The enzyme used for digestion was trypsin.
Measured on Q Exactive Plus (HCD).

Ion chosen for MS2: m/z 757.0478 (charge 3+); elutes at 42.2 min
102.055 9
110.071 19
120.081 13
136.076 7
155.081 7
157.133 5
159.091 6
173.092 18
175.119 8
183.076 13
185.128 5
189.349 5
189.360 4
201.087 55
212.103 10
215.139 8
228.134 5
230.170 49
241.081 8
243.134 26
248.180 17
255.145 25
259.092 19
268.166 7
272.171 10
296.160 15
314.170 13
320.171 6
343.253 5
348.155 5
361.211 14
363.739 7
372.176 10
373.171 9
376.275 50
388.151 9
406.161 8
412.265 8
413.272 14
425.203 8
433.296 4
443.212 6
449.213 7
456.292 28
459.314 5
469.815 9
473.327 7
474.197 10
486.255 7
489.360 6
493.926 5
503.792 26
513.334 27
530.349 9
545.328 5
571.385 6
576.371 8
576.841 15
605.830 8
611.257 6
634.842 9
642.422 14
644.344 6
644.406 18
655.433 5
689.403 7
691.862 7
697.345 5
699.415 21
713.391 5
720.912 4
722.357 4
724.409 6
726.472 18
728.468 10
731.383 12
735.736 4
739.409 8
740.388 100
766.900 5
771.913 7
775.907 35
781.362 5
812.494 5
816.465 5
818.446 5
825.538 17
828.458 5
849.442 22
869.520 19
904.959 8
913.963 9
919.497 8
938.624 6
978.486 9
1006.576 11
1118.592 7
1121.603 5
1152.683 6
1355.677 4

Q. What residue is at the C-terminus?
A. It is lysine (K).

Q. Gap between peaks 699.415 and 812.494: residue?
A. A residue mass of 113.084, that of leucine or isoleucine (L/I), matches the observed gap of 113.079.

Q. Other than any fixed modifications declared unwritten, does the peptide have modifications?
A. Yes, specifically a TMT 6/10/11-plex tag on K17.

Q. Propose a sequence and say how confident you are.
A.
1) EALEEFAPNFDHGLWHK(tmt) 99%

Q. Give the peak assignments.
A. {"102.055": "a1", "110.071": "immonium H", "120.081": "immonium F", "157.133": "int. AL-CO", "159.091": "immonium W", "173.092": "a2", "183.076": "b2-H2O", "185.128": "int. AL", "201.087": "b2", "212.103": "int. PN", "215.139": "int. LE-CO", "230.170": "whole tag", "241.081": "int. EE-H2O", "243.134": "int. LE", "259.092": "int. EE", "296.160": "b3-H2O", "314.170": "b3", "348.155": "int. EFA", "372.176": "int. LEE", "376.275": "y1", "388.151": "int. EEF-H2O", "406.161": "int. EEF", "425.203": "b4-H2O", "443.212": "b4", "474.197": "int. PNFD", "503.792": "y6^2", "513.334": "y2", "611.257": "int. PNFDH", "634.842": "y8^2", "691.862": "y9^2", "699.415": "y3", "731.383": "y10-H2O^2", "740.388": "y10^2", "766.900": "y11-H2O^2", "775.907": "y11^2", "812.494": "y4", "849.442": "y12^2", "869.520": "y5", "904.959": "y13-H2O^2", "913.963": "y13^2", "978.486": "y14^2", "1006.576": "y6", "1121.603": "y7"}

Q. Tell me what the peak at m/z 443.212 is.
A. m/z 443.212, ion b4, the first 4 residues (EALE), charge 1+.